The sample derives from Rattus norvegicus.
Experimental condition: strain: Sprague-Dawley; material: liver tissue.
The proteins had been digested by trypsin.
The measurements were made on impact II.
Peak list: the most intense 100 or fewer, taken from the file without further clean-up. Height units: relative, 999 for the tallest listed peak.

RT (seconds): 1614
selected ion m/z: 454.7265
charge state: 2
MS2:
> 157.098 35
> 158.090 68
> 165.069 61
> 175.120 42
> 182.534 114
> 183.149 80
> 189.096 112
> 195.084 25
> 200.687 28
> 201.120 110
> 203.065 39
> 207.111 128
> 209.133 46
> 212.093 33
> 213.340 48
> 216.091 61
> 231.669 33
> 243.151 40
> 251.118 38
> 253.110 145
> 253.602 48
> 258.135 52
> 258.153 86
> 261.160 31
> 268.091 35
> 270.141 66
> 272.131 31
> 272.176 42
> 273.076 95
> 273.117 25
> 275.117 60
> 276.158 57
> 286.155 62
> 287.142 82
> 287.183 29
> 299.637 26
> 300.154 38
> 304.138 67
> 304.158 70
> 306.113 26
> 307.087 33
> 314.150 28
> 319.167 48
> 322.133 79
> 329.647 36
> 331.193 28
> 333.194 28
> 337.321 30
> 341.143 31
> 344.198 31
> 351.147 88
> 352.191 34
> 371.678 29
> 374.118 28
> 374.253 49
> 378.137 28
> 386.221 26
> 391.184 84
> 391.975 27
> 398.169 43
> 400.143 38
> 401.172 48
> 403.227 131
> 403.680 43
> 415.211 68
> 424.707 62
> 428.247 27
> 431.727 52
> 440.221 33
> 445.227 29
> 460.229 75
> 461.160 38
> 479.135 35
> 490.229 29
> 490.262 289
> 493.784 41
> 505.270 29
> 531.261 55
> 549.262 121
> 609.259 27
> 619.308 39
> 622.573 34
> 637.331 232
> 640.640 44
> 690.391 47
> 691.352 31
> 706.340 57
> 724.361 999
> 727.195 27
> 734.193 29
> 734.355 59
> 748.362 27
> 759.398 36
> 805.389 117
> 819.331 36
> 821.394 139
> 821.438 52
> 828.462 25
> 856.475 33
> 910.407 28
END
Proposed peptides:
#1 SPSFSVER (confidence 99%)
Modified residues: none; Monoisotopic mass: 907.4399 Da; Mass error: -1.6 ppm; Share of listed intensity explained: 32%; Bonds covered: 6 of 7; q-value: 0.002; Protein match: Peroxisomal acyl-coenzyme A oxidase 2 (Acox2, P97562); Location: 28-35; Organism: Rattus norvegicus; Measured neutral mass: 907.438 Da; Cleavage: one end was not made by the enzyme; Order not fixed by the main ion series: S1-P2
What each peak is:
724.36  y6
490.26  y4
637.33  y5
403.23  y3
304.16  y2
158.09  y1-NH3
286.16  y2-H2O
706.34  y6-H2O
319.17  y5++
175.12  y1
619.31  y5-H2O
157.10  a2